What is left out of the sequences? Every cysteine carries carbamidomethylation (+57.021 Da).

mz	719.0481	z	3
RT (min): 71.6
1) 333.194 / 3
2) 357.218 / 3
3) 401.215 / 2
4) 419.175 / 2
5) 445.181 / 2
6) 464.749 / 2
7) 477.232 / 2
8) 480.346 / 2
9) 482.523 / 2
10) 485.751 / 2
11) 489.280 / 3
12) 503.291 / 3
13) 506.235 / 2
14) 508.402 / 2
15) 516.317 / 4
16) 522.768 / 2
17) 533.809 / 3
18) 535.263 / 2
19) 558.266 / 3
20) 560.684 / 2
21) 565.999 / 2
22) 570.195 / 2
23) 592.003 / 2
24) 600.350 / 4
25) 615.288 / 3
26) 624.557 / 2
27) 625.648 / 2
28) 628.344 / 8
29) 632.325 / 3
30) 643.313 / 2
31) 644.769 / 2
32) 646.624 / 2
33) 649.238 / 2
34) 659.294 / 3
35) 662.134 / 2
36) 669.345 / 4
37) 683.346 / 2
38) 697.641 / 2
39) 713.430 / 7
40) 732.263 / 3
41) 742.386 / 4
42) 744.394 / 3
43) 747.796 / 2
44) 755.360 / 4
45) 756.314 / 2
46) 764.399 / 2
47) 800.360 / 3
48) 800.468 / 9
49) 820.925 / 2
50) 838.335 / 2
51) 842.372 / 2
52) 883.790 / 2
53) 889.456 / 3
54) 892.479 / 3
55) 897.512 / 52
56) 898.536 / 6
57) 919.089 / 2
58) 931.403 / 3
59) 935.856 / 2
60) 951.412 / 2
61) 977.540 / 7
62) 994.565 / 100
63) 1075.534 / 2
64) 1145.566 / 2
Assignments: 357.218 -> y6++, 401.215 -> b4, 489.280 -> y9-NH3++, 503.291 -> y4, 600.350 -> a6, 628.344 -> b6, 713.430 -> y6, 742.386 -> b8, 764.399 -> y16++, 800.468 -> y7, 889.456 -> b9, 897.512 -> y8, 977.540 -> y9-NH3, 994.565 -> y9
Best candidate: LVMGQVGGFGGSAPPSPIQTVR, probable, 90%
Modified residues: none; Chemical formula: C95H155N27O28S; Monoisotopic mass: 2154.1256 Da; Error: -1.4 ppm; Share of listed intensity explained: 63%; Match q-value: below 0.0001; Precursor neutral mass: 2154.122 Da; Residues whose order the peaks leave open: L1-G4, Q5-V6, G10-A13, P17-I18, Q19-R22

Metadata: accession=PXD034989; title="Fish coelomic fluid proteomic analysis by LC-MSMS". The protease used was trypsin. The spectra were recorded on timsTOF Pro.